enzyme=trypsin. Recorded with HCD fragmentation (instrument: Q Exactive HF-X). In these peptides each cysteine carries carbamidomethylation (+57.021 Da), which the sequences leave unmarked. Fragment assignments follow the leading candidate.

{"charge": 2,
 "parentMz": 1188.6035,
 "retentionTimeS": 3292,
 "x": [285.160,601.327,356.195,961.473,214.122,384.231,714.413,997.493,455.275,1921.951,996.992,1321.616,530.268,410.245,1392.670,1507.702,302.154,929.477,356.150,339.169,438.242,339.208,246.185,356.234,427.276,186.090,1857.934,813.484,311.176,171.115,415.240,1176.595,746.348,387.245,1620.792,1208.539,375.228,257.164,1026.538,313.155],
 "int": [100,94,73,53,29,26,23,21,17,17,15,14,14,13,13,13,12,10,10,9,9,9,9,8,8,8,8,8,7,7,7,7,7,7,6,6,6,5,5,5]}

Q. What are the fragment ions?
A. 246.185 -> y2, 375.228 -> y3, 601.327 -> y5, 714.413 -> y6, 813.484 -> y7, 1176.595 -> y10, 1392.670 -> y12, 1507.702 -> y13, 1620.792 -> y14, 1921.951 -> y17, 961.473 -> y17²⁺, 996.992 -> y18²⁺, 214.122 -> b2, 285.160 -> b3, 384.231 -> b4, 1857.934 -> y17-CH4SO, 929.477 -> y17-CH4SO²⁺, 438.242 -> b5-NH3, 257.164 -> a3, 356.234 -> a4, 171.115 -> int(AV), 186.090 -> int(NA), 302.154 -> int(PGF), 339.208 -> int(AVAP), 356.150 -> int(PEE), 356.195 -> int(NAVA), 415.240 -> int(PGFI), 530.268 -> int(PGFID), 997.493 -> y18²⁺ isotope

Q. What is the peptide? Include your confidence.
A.
#1 VNAVAPGFIDTDM[+15.9949]TDVLPEEVK, probability 99%

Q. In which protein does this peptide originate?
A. 3-oxoacyl-[acyl-carrier-protein] reductase (fabG, A0A1D2K7E9, Brochothrix thermosphacta), residues 181 to 202.

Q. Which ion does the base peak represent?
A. At m/z 285.160: b3, corresponding to the first 3 residues (VNA), charge 1+.

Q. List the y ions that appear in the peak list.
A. y2, y3, y5, y6, y7, y10, y12, y13, y14, y17 and y18.